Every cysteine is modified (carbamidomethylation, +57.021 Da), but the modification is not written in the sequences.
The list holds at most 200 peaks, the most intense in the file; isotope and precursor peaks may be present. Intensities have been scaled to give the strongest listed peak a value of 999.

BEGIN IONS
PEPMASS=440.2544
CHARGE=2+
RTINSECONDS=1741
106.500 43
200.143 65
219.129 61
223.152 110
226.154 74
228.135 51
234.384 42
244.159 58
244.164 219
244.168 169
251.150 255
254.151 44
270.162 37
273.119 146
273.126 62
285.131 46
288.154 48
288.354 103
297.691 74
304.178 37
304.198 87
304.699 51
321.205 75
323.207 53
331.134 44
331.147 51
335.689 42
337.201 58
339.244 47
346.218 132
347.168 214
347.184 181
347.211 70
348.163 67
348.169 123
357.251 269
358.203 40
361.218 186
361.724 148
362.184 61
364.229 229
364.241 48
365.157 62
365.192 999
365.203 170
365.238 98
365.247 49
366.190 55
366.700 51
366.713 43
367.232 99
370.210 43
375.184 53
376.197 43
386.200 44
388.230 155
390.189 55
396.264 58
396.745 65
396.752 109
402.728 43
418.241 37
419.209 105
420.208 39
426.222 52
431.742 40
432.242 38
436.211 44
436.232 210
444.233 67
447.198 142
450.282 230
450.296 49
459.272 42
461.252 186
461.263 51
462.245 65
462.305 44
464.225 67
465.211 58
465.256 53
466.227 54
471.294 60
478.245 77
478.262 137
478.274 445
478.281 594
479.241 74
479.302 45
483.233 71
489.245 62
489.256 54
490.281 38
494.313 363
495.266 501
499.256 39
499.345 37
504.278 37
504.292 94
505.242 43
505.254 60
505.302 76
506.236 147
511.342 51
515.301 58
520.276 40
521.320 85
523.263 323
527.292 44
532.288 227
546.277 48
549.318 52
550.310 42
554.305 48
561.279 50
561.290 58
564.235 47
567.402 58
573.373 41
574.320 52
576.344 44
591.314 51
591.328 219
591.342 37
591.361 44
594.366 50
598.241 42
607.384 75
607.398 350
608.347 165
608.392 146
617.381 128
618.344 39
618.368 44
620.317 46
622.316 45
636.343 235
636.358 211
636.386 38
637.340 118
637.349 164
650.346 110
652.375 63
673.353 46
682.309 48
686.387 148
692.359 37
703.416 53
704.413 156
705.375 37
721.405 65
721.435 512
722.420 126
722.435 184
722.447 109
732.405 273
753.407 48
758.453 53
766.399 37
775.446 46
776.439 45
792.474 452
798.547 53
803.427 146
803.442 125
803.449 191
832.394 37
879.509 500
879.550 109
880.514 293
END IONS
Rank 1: INASHLPK, very likely, 90%
Modified residues: none
Chemical formula: C39H66N12O11
Calculated monoisotopic mass: 878.4974 Da
Matched intensity: 18%
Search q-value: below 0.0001
Residues the ladder does not order: I1-N2, A3-S4, P7-K8
Fragment annotation: 200.143 [a2] | 226.154 [y2-H2O] | 228.135 [b2] | 244.164 [y2] | 357.251 [y3] | 358.203 [b7-H2O 2+] | 386.200 [b4] | 431.742 [p-NH3 2+] | 432.242 [p-NH3 2+ isotope] | 494.313 [y4] | 495.266 [a5] | 505.254 [b5-H2O] | 506.236 [b5-NH3] | 523.263 [b5] | 618.344 [b6-H2O] | 636.343 [b6] | 652.375 [y6] | 879.509 [p] | 880.514 [p isotope]

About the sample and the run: organism=Chryseobacterium nematophagum. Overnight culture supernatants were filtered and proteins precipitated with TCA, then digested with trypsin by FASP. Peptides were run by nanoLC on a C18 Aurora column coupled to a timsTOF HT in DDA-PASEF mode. Experimental condition: material: culture supernatant (secreted proteins); time: overnight culture; extract: TCA precipitation. The peptides come from proteins digested with trypsin. Instrument of acquisition: timsTOF HT.